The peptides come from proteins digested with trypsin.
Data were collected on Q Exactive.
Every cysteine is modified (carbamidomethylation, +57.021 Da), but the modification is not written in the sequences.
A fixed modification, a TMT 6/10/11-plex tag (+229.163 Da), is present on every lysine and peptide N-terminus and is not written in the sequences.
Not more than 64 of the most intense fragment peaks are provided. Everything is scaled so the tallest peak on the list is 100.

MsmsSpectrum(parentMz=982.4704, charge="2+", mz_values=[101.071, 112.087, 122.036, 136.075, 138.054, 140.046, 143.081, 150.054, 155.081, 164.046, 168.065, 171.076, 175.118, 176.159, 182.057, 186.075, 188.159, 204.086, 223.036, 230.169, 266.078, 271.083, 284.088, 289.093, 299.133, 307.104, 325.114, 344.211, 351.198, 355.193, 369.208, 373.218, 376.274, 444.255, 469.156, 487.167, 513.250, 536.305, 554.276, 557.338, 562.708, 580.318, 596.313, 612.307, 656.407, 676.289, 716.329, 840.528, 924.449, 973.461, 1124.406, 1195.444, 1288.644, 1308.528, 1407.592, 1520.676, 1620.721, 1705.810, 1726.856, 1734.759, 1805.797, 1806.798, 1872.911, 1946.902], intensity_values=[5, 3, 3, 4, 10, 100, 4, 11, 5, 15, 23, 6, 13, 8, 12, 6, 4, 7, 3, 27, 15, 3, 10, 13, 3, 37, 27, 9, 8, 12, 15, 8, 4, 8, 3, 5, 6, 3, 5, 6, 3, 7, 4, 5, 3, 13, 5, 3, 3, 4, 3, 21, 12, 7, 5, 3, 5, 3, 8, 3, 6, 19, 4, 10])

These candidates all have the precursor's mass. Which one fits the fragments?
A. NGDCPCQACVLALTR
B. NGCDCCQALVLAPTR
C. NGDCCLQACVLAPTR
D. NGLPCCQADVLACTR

Selected: B, NGCDCCQALVLAPTR.

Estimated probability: 99%
Peak identities:
cleaved tag: 230.169
b8: 1195.444
b4: 676.289
y1: 175.118
y11: 1288.644
b1: 344.211
y3: 373.218
y4: 444.255
b9: 1308.528
y5: 557.338
immonium Q: 101.071
b10: 1407.592
y14: 1620.721
p-H2O^2+: 973.461
immonium R-NH3: 112.087
b7: 1124.406
y8: 840.528
y6: 656.407
b11: 1520.676